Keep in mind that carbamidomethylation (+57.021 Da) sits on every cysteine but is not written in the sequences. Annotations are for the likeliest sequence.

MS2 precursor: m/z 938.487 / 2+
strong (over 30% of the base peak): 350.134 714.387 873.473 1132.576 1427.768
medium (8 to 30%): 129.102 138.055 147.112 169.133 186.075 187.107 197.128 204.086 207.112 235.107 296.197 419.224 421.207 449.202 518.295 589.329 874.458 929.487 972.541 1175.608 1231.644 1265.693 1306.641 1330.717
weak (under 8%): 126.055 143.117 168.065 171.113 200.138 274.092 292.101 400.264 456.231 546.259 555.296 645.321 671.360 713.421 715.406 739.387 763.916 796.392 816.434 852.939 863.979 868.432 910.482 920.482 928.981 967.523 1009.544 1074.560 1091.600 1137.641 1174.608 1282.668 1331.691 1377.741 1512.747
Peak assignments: 350.134 = b3 | 1427.768 = y15 | 714.387 = y15^2 | 1132.576 = y12 | 873.473 = y10 | 1231.644 = y13 | 197.128 = internal VP | 421.207 = a4 | 419.224 = y5 | 235.107 = b2 | 972.541 = y11 | 207.112 = a2 | 169.133 = internal VP-CO | 296.197 = internal VPV | 449.202 = b4 | 518.295 = y6 | 187.107 = y2-NH3 | 1330.717 = y14 | 929.487 = p-H2O^2 | 129.102 = y1-H2O | 589.329 = y7 | 147.112 = y1 | 645.321 = b6 | 555.296 = internal PVVCV | 143.117 = internal AV-CO | 171.113 = internal AV | 763.916 = y16^2 | 546.259 = b5
Assignment: SFDVPVVCVGNLAVGGTGK, probability 99%
Modified residues: only the fixed ones | Theoretical neutral mass: 1874.9560 Da | Protein's organism: Bacteroides intestinalis | Observed mass: 1874.959 Da

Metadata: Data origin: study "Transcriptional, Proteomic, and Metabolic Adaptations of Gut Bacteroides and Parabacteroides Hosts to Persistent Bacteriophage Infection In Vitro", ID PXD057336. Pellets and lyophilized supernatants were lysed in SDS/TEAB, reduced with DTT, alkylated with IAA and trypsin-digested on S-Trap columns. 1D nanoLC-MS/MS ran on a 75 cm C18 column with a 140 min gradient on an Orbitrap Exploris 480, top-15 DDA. The proteins underwent trypsin digestion. These are HCD spectra acquired on Orbitrap Exploris 480.